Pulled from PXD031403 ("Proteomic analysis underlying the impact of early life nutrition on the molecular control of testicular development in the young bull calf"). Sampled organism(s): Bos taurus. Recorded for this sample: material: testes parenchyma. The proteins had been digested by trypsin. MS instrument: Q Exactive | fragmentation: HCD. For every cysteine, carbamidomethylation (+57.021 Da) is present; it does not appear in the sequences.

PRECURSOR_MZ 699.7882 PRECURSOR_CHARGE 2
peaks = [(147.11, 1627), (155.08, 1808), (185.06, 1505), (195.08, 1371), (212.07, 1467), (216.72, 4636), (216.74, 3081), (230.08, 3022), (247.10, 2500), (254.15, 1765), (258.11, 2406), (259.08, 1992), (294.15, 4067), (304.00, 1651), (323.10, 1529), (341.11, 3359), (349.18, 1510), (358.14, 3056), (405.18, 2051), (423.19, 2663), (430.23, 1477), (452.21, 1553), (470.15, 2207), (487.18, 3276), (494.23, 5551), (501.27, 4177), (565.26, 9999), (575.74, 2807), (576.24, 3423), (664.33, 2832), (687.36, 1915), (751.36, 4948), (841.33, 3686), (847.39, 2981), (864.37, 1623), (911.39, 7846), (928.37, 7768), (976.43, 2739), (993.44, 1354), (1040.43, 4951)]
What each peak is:
ion	m/z
y1+	147.11
y2+	294.15
y3+	423.19
y4+	494.23
y5+	565.26
y6+	664.33
y7+	751.36
y8+	911.39
y9+	1040.43
b2+	230.08
b3+	358.14
b4+	487.18
y3-H2O+	405.18
y4-CH4SO+	430.23
y5-CH4SO+	501.27
y7-CH4SO+	687.36
y8-CH4SO+	847.39
y10-H2O++	575.74
y10-NH3++	576.24
b2-H2O+	212.07
b3-NH3+	341.11
b4-NH3+	470.15
internal-QE	258.11
Putative IDs:
#1 DNQECSVAAEM[+15.9949]K as its M+1 isotope	90%
Chemical formula: C53H88N16O24S2
Monoisotopic mass: 1396.5599 Da
Bonds covered: 10 of 11
Measured neutral mass: 1397.562 Da (M+1 peak)
Order not fixed by the main ion series: D1-N2